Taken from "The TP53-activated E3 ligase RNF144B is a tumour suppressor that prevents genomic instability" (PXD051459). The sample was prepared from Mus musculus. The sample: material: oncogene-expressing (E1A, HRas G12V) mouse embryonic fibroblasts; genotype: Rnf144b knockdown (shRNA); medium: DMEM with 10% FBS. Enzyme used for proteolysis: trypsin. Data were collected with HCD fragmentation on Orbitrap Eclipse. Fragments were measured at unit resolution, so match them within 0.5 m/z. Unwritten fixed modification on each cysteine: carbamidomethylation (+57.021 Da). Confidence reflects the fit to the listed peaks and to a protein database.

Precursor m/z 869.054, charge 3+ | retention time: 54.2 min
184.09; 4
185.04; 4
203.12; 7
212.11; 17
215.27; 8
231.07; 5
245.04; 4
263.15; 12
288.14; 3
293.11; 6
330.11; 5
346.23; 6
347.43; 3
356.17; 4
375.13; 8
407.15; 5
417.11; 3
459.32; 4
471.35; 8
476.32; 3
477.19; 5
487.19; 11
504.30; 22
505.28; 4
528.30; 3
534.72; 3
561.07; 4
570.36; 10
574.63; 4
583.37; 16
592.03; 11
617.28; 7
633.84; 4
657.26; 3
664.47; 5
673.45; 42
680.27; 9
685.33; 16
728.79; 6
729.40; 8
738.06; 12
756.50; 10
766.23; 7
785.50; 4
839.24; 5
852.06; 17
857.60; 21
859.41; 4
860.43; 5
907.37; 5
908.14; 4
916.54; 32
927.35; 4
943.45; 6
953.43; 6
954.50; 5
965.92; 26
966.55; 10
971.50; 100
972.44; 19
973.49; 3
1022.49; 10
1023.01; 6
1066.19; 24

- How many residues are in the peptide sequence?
  The peptide has 22 residues.

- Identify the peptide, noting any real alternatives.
  TEDESLVENNDNVDEEAREELR
Reliability: near certain
Competing matches: none

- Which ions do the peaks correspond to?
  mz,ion
288.14,y2
417.11,y3
680.27,y11 2+
738.06,y12 2+
852.06,y14 2+
916.54,y15 2+
965.92,y16 2+
1022.49,y17 2+
1066.19,y18 2+
231.07,b2
346.23,b3
528.30,y4-H2O
685.33,y5-NH3
657.26,b6-H2O
203.12,a2
756.50,y6-NH3 or b7-H2O

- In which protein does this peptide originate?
  Nuclear autoantigenic sperm protein (Nasp, Q99MD9), residues 123 to 144.

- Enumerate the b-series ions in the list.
  b2 and b3.

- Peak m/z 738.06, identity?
  m/z 738.06 is labelled y12 2+, which refers to the last 12 residues (DNVDEEAREELR), charge 2+.

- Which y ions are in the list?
  y2, y3, y11, y12, y14, y15, y16, y17 and y18.